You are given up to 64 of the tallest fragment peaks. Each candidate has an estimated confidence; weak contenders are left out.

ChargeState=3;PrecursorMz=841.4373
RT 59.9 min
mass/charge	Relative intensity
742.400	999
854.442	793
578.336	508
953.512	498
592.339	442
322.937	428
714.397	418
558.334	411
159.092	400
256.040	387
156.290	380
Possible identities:
#1 [TMTpro]-SFWEVPASIWDDINNVGLR [uncertain, 60%]
Measured neutral mass: 2521.290 Da
Ion assignments:
558.334 y5
854.442 b4
953.512 b5
159.092 W immonium

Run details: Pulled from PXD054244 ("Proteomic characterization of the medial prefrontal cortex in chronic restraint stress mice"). The sample derives from Mus musculus. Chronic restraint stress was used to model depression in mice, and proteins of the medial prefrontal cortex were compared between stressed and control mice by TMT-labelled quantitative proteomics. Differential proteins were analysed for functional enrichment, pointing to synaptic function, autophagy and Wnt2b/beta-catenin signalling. Protein cleavage by trypsin. For these measurements the instrument was Orbitrap Fusion Lumos.